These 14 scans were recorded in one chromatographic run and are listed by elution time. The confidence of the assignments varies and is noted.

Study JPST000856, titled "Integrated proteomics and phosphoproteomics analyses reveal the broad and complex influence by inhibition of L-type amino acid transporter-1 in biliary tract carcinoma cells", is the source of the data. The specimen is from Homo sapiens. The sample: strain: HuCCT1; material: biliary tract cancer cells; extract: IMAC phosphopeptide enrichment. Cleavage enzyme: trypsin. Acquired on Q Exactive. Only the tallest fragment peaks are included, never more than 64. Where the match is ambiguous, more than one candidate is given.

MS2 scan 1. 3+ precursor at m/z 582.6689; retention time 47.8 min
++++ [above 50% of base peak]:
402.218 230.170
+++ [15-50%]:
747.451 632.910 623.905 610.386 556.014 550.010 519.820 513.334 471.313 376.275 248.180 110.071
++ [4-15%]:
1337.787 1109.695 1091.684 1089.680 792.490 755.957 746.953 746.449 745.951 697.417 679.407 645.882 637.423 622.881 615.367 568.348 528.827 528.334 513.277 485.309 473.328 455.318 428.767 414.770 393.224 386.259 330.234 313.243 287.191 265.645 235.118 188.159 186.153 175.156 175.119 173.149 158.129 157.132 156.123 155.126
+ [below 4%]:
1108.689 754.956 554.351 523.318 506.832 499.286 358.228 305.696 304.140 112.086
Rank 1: (+229.16)-GDPK(+229.16)LS(+79.97)PHK(+229.16)
Match confidence: 0.99
Formula: C67[13C]12H132N16[15N]3O22P | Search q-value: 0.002 | Source protein: Immortalization up-regulated protein (IMUP, Q9GZP8) | Taxon: Homo sapiens | Termini: one end was not made by the enzyme
Assigned peaks: 230.170 (tag ion), 402.218 (b2), 376.275 (y1), 610.386 (y3), 623.905 (y7-H3PO4(2+)), 110.071 (H immonium), 519.820 (b6-H3PO4(2+)), 550.010 (parent-H3PO4(3+)), 513.334 (y2), 235.118 (int(PH)), 428.767 (b4(2+)), 792.490 (y5-H3PO4), 287.191 (b1), 615.367 (y6-H2O(2+)), 679.407 (y4-H3PO4), 485.309 (b5(2+)), 568.348 (b7-H3PO4(2+)), 455.318 (int(PK(+229.16))), 305.696 (y3(2+))

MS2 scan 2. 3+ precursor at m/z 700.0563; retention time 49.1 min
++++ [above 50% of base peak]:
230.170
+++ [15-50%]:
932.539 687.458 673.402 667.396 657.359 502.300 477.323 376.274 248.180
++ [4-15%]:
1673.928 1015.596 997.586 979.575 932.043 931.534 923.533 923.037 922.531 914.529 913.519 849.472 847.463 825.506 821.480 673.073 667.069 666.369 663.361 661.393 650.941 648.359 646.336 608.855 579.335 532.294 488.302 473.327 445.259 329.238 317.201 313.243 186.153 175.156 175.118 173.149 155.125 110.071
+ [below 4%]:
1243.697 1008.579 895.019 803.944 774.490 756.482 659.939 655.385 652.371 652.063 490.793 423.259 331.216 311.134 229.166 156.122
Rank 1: (+229.16)-SQSGGK(+229.16)PGS(+79.97)SPITK(+229.16)
Match confidence: 0.60
Lower-ranked matches: (+229.16)-SQSGGK(+229.16)PGSS(+79.97)PITK(+229.16), probability 0.40
Too few site-determining ions to place the modification firmly.
Source protein: Mediator of RNA polymerase II transcription subunit 1 (MED1, Q15648) | Taxon: Homo sapiens
Assigned peaks (first sequence): 230.170 (tag ion), 687.458 (y4), 376.274 (y1), 667.396 (parent-H3PO4(3+)), 477.323 (y2), 502.300 (b6(2+)), 657.359 (b10-H3PO4(2+)), 579.335 (b8(2+)), 317.201 (b1), 445.259 (b2), 997.586 (y8-H3PO4), 532.294 (b3), 646.336 (b5), 756.482 (y5-H2O), 774.490 (y5)

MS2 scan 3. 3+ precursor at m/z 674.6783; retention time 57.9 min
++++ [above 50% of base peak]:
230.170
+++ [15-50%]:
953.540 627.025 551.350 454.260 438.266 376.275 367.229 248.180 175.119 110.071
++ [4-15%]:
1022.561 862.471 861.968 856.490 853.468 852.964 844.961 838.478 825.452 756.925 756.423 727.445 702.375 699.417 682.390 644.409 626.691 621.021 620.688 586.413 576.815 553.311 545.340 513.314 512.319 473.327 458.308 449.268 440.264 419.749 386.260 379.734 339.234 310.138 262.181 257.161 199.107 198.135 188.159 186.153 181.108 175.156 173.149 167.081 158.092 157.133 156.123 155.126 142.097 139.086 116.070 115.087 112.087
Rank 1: (+229.16)-HAIMRS(+79.97)PQM(+15.99)VSAIVR as its M+1 isotope
Match confidence: 0.90
Formula: C80[13C]4H147N25[15N]O25PS2 | Source protein: Catenin beta-1 (CTNNB1, P35222) | Taxon: Homo sapiens
Assigned peaks: 230.170 (tag ion), 175.119 (y1), 110.071 (H immonium), 454.260 (b6-H3PO4(2+)), 551.350 (b3), 438.266 (b2), 367.229 (b1), 727.445 (y7-CH4SO), 419.749 (b5(2+)), 112.087 (R-NH3 immonium), 158.092 (y1-NH3), 644.409 (y6), 545.340 (y5), 682.390 (b4), 257.161 (y2-NH3), 339.234 (a1), 458.308 (y4)

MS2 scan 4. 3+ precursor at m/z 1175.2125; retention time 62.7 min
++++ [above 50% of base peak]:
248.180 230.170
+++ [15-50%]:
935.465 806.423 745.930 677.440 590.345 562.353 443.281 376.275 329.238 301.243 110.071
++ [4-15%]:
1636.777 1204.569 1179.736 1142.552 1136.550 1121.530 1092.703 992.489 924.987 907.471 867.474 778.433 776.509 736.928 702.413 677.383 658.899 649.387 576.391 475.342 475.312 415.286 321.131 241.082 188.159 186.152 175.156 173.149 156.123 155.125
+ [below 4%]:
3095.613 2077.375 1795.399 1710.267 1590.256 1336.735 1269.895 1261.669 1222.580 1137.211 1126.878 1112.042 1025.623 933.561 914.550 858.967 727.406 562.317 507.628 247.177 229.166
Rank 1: (+229.16)-VNFSEEGETEEDDQDSSHSS(+79.97)VTTVK(+229.16)AR as its M+2 isotope
Match confidence: 0.20
Lower-ranked matches: (+229.16)-VNFSEEGETEEDDQDSSHS(+79.97)SVTTVK(+229.16)AR as its M+2 isotope, probability 0.20; (+229.16)-VNFSEEGETEEDDQDS(+79.97)SHSSVTTVK(+229.16)AR as its M+2 isotope, probability 0.15; (+229.16)-VNFSEEGETEEDDQDSSHSSVT(+79.97)TVK(+229.16)AR as its M+2 isotope, probability 0.10; something unlisted, probability 0.35
Too few site-determining ions to place the modification firmly.
Assigned peaks (first sequence): 230.170 (tag ion), 301.243 (a1), 329.238 (b1), 443.281 (b2), 590.345 (b3), 562.353 (a3), 110.071 (H immonium), 935.465 (b6), 806.423 (b5), 677.383 (b4), 992.489 (b7), 778.433 (a5), 1204.569 (b9-H2O), 1121.530 (b8), 907.471 (a6), 649.387 (a4), 415.286 (a2), 1222.580 (b9)

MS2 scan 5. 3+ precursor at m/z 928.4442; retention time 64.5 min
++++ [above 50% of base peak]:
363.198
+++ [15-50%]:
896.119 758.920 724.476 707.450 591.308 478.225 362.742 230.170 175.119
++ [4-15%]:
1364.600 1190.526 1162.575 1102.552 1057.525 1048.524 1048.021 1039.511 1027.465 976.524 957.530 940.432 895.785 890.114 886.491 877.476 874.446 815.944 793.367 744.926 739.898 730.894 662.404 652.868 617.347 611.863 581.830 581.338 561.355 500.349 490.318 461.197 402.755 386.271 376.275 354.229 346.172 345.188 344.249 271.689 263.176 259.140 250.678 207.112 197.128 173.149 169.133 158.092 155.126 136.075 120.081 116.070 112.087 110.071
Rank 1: (+229.16)-RRLSPPSSSAASSYSFS(+79.97)DLN(+0.98)STR
Match confidence: 0.75
Lower-ranked matches: something unlisted, probability 0.25
Assigned peaks: 363.198 (y3), 724.476 (b4-H2O), 591.308 (y5), 230.170 (tag ion), 175.119 (y1), 478.225 (y4), 362.742 (b4-H2O(2+)), 896.119 (parent-H3PO4(3+) isotope), 1048.524 (b18-H3PO4(2+) isotope), 136.075 (Y immonium), 120.081 (F immonium), 158.092 (y1-NH3), 1048.021 (b18-H3PO4(2+)), 895.785 (parent-H3PO4(3+)), 112.087 (R-NH3 immonium), 461.197 (y4-NH3), 271.689 (b2(2+)), 259.140 (y2-NH3), 386.271 (b1), 345.188 (y3-H2O), 346.172 (y3-NH3), 1190.526 (y22-H2O(2+)), 263.176 (b2-NH3(2+))

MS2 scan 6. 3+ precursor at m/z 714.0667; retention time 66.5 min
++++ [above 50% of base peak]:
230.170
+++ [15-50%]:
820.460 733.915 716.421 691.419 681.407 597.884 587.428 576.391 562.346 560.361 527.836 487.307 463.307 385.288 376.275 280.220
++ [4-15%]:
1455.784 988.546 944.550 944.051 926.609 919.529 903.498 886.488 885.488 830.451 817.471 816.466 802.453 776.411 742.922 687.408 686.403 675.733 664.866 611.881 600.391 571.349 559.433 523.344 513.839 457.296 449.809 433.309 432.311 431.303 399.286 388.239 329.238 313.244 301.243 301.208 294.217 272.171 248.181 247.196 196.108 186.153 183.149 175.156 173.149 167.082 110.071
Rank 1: (+229.16)-K(+229.16)PLEQS(+79.97)VEDLSK(+229.16)
Match confidence: 0.99
Formula: C83[13C]12H162N18[15N]3O31P | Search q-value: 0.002 | Source protein: Formin-like protein 1 (FMNL1, O95466) | Taxon: Homo sapiens | Termini: one end was not made by the enzyme
Assigned peaks: 230.170 (tag ion), 463.307 (y2), 376.275 (y1), 587.428 (b1), 576.391 (y3), 562.346 (b6-H3PO4(2+)), 820.460 (y5), 733.915 (b9-H3PO4(2+)), 527.836 (b5(2+)), 681.407 (parent-H3PO4(3+)), 691.419 (y4), 294.217 (b1(2+)), 559.433 (a1), 399.286 (b3(2+)), 988.546 (y7-H3PO4), 1455.784 (y11-H3PO4), 926.609 (b4), 919.529 (y6), 611.881 (b7-H3PO4(2+)), 802.453 (y5-H2O)

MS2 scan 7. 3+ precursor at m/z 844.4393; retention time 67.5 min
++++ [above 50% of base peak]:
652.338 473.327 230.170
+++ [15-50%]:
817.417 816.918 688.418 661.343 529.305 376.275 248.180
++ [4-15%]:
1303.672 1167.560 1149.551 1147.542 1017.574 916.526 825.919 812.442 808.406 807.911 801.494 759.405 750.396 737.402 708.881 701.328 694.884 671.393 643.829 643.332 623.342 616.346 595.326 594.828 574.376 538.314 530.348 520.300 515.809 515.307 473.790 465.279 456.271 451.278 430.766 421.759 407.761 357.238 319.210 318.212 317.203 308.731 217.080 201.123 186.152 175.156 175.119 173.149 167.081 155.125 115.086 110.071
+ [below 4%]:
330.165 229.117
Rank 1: (+229.16)-GK(+229.16)S(+79.97)ESQMDITDINTPK(+229.16)
Match confidence: 0.90
Lower-ranked matches: (+229.16)-GK(+229.16)SES(+79.97)QMDITDINTPK(+229.16), probability 0.10
Too few site-determining ions to place the modification firmly.
Formula: C96[13C]12H183N23[15N]3O38PS | Source protein: Neprilysin (MME, P08473) | Taxon: Homo sapiens
Assigned peaks (first sequence): 473.327 (y2), 230.170 (tag ion), 652.338 (b8-H3PO4(2+)), 376.275 (y1), 817.417 (b11-H3PO4(2+) isotope), 816.918 (b11-H3PO4(2+)), 688.418 (y4), 529.305 (b6-H3PO4(2+)), 574.376 (y3), 201.123 (int(DI-CO)), 357.238 (b3-H3PO4(2+)), 801.494 (y5), 421.759 (b4-H3PO4(2+)), 701.328 (b8(2+)), 708.881 (b9-H3PO4(2+)), 759.405 (b10-H3PO4(2+)), 1303.672 (b8-H3PO4), 1017.574 (y7), 623.342 (y9(2+)), 916.526 (y6), 217.080 (int(ES)), 671.393 (y4-NH3), 465.279 (b5-H3PO4(2+)), 594.828 (b7-H3PO4(2+)), 330.165 (int(DIT)), 229.117 (int(DI))

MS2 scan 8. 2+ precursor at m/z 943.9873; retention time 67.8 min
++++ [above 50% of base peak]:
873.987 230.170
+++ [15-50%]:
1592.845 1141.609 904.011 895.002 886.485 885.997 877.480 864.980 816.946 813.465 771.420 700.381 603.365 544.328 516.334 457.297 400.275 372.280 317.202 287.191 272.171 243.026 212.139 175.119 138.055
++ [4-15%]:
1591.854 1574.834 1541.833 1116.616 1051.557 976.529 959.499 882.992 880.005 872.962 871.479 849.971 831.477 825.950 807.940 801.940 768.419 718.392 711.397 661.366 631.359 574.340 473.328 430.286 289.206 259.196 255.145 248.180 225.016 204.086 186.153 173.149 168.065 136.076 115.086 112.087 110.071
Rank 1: (+229.16)-GLGSSSLYGLGAS(+79.97)RPR
Match confidence: 0.99
Formula: C75[13C]4H133N23[15N]O27P | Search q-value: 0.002 | Source protein: Keratin, type II cytoskeletal 7 (KRT7, P08729) | Taxon: Homo sapiens | Termini: one end was not made by the enzyme
Assigned peaks: 230.170 (tag ion), 895.002 (parent-H3PO4(2+)), 287.191 (b1), 700.381 (b6-H2O), 272.171 (y2), 372.280 (a2), 544.328 (b4), 400.275 (b2), 175.119 (y1), 457.297 (b3), 813.465 (b7-H2O), 603.365 (a5), 516.334 (a4), 631.359 (b5), 255.145 (y2-NH3), 807.940 (b15-H3PO4(2+)), 718.392 (b6), 136.076 (Y immonium), 831.477 (b7), 259.196 (a1), 976.529 (b8-H2O), 1051.557 (b9), 112.087 (R-NH3 immonium)

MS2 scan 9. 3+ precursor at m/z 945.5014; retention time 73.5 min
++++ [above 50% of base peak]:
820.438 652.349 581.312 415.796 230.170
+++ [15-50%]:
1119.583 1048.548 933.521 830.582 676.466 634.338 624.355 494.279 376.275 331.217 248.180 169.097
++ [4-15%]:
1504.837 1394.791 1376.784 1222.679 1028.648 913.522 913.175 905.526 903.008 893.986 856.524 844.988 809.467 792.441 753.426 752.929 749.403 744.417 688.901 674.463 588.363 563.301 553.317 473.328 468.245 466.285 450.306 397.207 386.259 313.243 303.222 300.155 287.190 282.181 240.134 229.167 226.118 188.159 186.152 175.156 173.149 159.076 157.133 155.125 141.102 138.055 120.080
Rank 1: (+229.16)-TYSAPAIN(+0.98)AIQGGSFES(+79.97)PK(+229.16)K(+229.16)
Match confidence: 0.90
Formula: C116[13C]12H204N26[15N]3O40P | Source protein: Oxysterol-binding protein-related protein 3 (OSBPL3, Q9H4L5) | Taxon: Homo sapiens
Assigned peaks: 230.170 (tag ion), 652.349 (b4), 581.312 (b3), 820.438 (b6), 415.796 (y3(2+)), 331.217 (b1), 376.275 (y1), 624.355 (a4), 933.521 (b7), 169.097 (int(AP)), 1048.548 (b8), 494.279 (b2), 1119.583 (b9), 830.582 (y3), 634.338 (b4-H2O), 397.207 (int(PAIN(+0.98))), 553.317 (a3), 792.441 (a6), 563.301 (b3-H2O), 1376.784 (y9-H3PO4), 688.901 (y9-H3PO4(2+)), 303.222 (a1), 141.102 (int(AP-CO)), 749.403 (b5), 1028.648 (y5-H3PO4), 905.526 (a7), 466.285 (a2), 844.988 (y12-H3PO4(2+)), 282.181 (int(PAI)), 753.426 (y10-H3PO4(2+) isotope), 120.080 (F immonium), 752.929 (y10-H3PO4(2+)), 468.245 (int(PAIN(+0.98)A)), 588.363 (y6-H3PO4(2+)), 159.076 (int(SA)), 1504.837 (y10-H3PO4), 450.306 (y4-H3PO4(2+)), 300.155 (int(AIN(+0.98))), 240.134 (int(APA)), 809.467 (y11-H3PO4(2+))

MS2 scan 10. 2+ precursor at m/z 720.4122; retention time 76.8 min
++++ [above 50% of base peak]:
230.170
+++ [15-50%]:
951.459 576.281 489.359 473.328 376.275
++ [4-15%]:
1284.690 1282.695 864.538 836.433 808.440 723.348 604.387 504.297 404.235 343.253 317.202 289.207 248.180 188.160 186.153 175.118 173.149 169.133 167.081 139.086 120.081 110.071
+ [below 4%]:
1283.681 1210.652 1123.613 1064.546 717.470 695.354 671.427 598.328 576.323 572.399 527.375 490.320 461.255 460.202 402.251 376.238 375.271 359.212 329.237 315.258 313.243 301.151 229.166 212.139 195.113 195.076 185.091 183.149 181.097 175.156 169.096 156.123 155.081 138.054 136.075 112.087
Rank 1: (+229.16)-SSGDFLDLK(+229.16)
Match confidence: 0.99
Formula: C59[13C]8H108N12[15N]2O20 | Source protein: Jupiter microtubule associated homolog 1 (JPT1, Q9UK76) | Taxon: Homo sapiens | Termini: one end was not made by the enzyme
Assigned peaks: 230.170 (tag ion), 576.281 (b4), 376.275 (y1), 489.359 (y2), 951.459 (b7), 723.348 (b5), 120.081 (F immonium), 604.387 (y3), 317.202 (b1), 836.433 (b6), 289.207 (a1), 864.538 (y5), 404.235 (b2), 808.440 (a6), 376.238 (a2), 717.470 (y4), 1123.613 (y8), 461.255 (b3), 1064.546 (b8), 695.354 (a5)

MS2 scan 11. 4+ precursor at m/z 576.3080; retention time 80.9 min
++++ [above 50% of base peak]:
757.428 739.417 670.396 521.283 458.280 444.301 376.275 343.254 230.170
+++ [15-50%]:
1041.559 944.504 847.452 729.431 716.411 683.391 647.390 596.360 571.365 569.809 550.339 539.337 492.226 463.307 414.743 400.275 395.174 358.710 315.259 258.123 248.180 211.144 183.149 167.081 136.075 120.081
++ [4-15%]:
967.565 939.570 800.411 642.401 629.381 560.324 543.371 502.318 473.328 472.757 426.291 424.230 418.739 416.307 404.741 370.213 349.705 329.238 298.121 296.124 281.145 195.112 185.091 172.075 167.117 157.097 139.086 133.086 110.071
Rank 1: (+229.16)-LTPESPIVPPPMS(+79.97)PSSK(+229.16)
Match confidence: 0.99
Formula: C95[13C]8H171N20[15N]2O32PS | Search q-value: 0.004 | Source protein: Isoform 2B of Cytoplasmic dynein 1 intermediate chain 2 (DYNC1I2, Q13409-2) | Taxon: Homo sapiens | Termini: one end was not made by the enzyme
Assigned peaks: 521.283 (y8-H3PO4(2+)), 444.301 (b2), 230.170 (tag ion), 376.275 (y1), 757.428 (b5), 739.417 (b5-H2O), 670.396 (b4), 343.254 (b1), 463.307 (y2), 183.149 (int(PI-CO)), 358.710 (y5-H3PO4(2+)), 944.504 (y7-H3PO4), 550.339 (y3), 647.390 (y4), 211.144 (int(PI)), 716.411 (y5-H3PO4), 569.809 (y9-H3PO4(2+)), 729.431 (a5), 847.452 (y6-H3PO4), 315.259 (a1), 1041.559 (y8-H3PO4), 167.081 (int(SP-H2O)), 642.401 (a4), 185.091 (int(SP)), 967.565 (b7), 195.112 (int(PP)), 939.570 (a7), 472.757 (y7-H3PO4(2+)), 157.097 (int(SP-CO)), 426.291 (b2-H2O), 424.230 (y6-H3PO4(2+)), 167.117 (int(PP-CO)), 416.307 (a2), 629.381 (y4-H2O)

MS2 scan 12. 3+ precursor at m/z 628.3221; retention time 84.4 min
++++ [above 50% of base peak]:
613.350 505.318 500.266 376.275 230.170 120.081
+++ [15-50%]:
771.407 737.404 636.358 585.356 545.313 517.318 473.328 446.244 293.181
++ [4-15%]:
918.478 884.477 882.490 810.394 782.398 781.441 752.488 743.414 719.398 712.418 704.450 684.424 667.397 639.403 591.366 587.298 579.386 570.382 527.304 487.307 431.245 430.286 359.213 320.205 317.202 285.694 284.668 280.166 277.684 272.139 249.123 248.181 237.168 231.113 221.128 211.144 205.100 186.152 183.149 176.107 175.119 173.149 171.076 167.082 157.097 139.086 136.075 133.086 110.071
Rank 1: (+229.16)-SNS(+79.97)LVSTFTMEK(+229.16) as its M+1 isotope
Match confidence: 0.90
Formula: C73[13C]8H135N16[15N]2O28PS | Source protein: Pleckstrin homology domain-containing family A member 1 (PLEKHA1, Q9HB21) | Taxon: Homo sapiens
Assigned peaks: 120.081 (F immonium), 613.350 (b4-H3PO4), 376.275 (y1), 230.170 (tag ion), 500.266 (b3-H3PO4), 505.318 (y2), 636.358 (y3), 737.404 (y4), 810.394 (b5), 431.245 (b2), 712.418 (b5-H3PO4), 317.202 (b1), 487.307 (y2-H2O), 221.128 (int(TF-CO)), 249.123 (int(TF)), 231.113 (int(TF-H2O)), 719.398 (y4-H2O), 782.398 (a5), 884.477 (y5)

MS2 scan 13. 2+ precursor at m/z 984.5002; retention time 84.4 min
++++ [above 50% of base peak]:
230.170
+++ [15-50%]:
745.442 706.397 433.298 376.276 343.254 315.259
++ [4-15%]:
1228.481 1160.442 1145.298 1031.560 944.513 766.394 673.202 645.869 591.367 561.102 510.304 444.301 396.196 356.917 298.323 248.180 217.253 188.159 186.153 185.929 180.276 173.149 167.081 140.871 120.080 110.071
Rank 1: (+229.16)-LTFDTTFS(+79.97)PNTGK(+229.16) as its M+1 isotope
Match confidence: 0.55
Lower-ranked matches: (+229.16)-LTFDT(+79.97)TFSPNTGK(+229.16) as its M+1 isotope, probability 0.20; (+229.16)-LTFDTT(+79.97)FSPNTGK(+229.16) as its M+1 isotope, probability 0.15
Too few site-determining ions to place the modification firmly.
Source protein: Non-selective voltage-gated ion channel VDAC2 (VDAC2, P45880) | Taxon: Homo sapiens
Assigned peaks (first sequence): 230.170 (tag ion), 706.397 (b4), 433.298 (y2), 343.254 (b1), 745.442 (y5), 376.276 (y1), 315.259 (a1), 444.301 (b2), 120.080 (F immonium), 591.367 (b3)

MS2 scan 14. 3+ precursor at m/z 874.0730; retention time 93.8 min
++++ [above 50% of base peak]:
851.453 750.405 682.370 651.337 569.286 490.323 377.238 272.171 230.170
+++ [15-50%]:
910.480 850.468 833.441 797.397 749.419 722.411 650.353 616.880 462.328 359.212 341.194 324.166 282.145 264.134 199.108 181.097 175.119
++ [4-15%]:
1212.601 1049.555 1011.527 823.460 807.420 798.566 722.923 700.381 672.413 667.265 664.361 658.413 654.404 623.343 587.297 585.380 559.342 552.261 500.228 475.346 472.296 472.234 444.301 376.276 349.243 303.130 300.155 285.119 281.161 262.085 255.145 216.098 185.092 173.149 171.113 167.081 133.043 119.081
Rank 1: (+229.16)-FIC(+57.02)VTPTTC(+57.02)SNTIDLPMS(+79.97)PR as its M+1 isotope
Match confidence: 0.95
Formula: C106[13C]4H181N27[15N]O37PS3 | Source protein: Signal transducer and activator of transcription 3 (STAT3, P40763) | Taxon: Homo sapiens
Assigned peaks: 569.286 (y5-H3PO4), 272.171 (y2), 682.370 (y6-H3PO4), 490.323 (b2), 377.238 (b1), 230.170 (tag ion), 797.397 (y7-H3PO4), 175.119 (y1), 850.468 (b5), 181.097 (int(TP-H2O)), 910.480 (y8-H3PO4), 282.145 (int(TPT-H2O)), 650.353 (b3), 341.194 (y3-H3PO4), 199.108 (int(TP)), 749.419 (b4), 462.328 (a2), 171.113 (int(TP-CO)), 133.043 (C(cam) immonium), 349.243 (a1), 667.265 (y5), 255.145 (y2-NH3), 262.085 (int(TC(+57.02))), 472.234 (y4-H3PO4), 1011.527 (y9-H3PO4), 303.130 (int(SNT)), 216.098 (int(NT)), 1212.601 (y11-H3PO4), 300.155 (int(TPT)), 285.119 (int(SNT-H2O))